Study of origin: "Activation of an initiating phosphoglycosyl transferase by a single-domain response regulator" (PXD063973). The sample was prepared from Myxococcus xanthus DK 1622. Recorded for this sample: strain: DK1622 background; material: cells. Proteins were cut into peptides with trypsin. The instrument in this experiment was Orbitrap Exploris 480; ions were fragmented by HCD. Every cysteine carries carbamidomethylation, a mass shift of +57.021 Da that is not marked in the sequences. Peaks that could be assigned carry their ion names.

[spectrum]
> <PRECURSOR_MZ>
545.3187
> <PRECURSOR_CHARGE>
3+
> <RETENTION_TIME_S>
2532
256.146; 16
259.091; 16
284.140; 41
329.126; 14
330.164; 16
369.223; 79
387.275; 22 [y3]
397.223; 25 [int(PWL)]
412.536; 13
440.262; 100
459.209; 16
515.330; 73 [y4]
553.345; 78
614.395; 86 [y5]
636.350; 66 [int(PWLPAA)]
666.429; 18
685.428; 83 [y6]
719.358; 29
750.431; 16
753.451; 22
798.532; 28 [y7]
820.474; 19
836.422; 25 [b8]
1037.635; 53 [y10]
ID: AEPWLPAALAVQLVR (confidence 90%)
Molecular formula: C77H124N20O19; Precursor mass error: -0.5 ppm; Intensity explained: 48%; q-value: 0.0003; Measured neutral mass: 1632.934 Da; Order not shown by the fragments: A1-L5, P6-A8, L13-R15
Another precursor seems to contribute: TVEELFYSLLAPPR/3 at m/z 545.63, with b3 330.164, y3 369.223, y4 440.262, b4 459.209, y5 553.345, y6 666.429, b6 719.358